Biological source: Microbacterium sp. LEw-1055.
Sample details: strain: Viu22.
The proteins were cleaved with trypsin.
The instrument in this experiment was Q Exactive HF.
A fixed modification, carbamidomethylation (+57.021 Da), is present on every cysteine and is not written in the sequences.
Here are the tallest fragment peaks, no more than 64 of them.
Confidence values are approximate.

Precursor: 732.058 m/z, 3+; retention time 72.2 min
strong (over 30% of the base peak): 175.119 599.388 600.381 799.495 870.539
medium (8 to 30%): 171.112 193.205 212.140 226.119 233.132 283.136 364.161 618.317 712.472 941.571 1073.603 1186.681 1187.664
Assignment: GIGPQSGGRDDAAAAASLPLTIR
How sure: 90%
Modifications: none
Formula: C92H156N30O32
Share of listed intensity explained: 66%
Cleavages seen: 7 of 22
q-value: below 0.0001
Order not shown by the fragments: G1-I2, G3-A14, P19-I22
Peak assignments: {"b2": 171.11, "y1": 175.12, "internal PQ": 226.12, "y5": 599.39, "y6": 712.47, "y7": 799.50, "y8": 870.54, "y9": 941.57}